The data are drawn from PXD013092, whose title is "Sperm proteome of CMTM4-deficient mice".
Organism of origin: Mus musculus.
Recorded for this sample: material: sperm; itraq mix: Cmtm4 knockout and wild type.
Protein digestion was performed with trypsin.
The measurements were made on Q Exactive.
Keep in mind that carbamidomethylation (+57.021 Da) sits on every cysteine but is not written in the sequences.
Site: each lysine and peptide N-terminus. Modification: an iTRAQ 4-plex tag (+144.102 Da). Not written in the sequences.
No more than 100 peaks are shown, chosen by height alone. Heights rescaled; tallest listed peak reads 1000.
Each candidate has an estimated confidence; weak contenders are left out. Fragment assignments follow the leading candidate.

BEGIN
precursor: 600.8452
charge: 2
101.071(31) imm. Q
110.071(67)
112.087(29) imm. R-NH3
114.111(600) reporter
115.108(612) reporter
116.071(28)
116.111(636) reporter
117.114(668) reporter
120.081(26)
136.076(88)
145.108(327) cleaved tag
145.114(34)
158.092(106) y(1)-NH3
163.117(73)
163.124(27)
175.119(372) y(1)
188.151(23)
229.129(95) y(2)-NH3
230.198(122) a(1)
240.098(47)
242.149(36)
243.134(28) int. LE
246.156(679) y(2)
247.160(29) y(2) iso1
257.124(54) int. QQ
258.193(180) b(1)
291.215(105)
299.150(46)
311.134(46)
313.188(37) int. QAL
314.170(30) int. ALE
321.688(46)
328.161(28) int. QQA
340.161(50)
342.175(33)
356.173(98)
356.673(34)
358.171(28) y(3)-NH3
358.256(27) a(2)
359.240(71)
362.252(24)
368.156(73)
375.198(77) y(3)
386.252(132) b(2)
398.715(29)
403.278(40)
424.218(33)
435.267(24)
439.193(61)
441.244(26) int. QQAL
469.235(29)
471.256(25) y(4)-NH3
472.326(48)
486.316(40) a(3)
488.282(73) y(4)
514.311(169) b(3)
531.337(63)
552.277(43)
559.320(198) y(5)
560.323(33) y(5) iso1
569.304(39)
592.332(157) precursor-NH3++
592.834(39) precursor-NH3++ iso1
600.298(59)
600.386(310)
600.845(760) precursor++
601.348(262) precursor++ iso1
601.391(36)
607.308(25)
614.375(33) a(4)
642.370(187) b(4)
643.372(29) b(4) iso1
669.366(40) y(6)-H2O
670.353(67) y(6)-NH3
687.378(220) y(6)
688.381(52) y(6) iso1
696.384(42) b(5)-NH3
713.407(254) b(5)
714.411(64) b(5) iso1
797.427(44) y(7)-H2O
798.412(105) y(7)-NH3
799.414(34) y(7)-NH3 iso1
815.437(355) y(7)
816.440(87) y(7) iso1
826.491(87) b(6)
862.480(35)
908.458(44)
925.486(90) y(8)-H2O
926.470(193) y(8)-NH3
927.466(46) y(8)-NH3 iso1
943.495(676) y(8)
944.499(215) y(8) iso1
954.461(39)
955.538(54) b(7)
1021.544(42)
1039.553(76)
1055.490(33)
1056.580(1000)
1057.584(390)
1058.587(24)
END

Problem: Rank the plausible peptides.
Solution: LQQQALEAR
Posterior probability: 0.99

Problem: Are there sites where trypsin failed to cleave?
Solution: Missed sites: 0.

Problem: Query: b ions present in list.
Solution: b1, b2, b3, b4, b5, b6 and b7.

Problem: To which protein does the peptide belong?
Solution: Large ribosomal subunit protein mL64 (Gadd45gip1, Q9CR59), residues 105 to 113.

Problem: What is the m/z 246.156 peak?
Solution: m/z 246.156 = y(2); the last 2 residues (AR), charge 1+.